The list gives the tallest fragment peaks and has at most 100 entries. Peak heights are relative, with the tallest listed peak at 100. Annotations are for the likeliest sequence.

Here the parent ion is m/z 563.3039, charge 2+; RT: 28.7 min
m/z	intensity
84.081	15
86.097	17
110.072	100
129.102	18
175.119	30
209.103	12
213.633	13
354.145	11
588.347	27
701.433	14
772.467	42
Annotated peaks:
| m/z | ion |
|---|---|
| 175.119 | y1 +R |
| 588.347 | y5 |
| 701.433 | y6 +L |
| 772.467 | y7 +A |
| 354.145 | b3 +DTH |
| 209.103 | int(HA) |
| 86.097 | imm. L/I |
| 110.072 | imm. H |
Peptide candidates:
* DTHALSQVVR: probable
Formula: C47H80N16O16; Theoretical neutral mass: 1124.5938 Da; Bonds covered: 4 of 9; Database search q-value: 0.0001; Measured neutral mass: 1124.593 Da; Residues whose order the peaks leave open: D1-H3, S6-V9

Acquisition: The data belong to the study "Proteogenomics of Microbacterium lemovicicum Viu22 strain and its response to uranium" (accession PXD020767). Sampled organism(s): Microbacterium sp. LEw-1055. Sample details: strain: Viu22. Digested with trypsin. The instrument in this experiment was Q Exactive HF.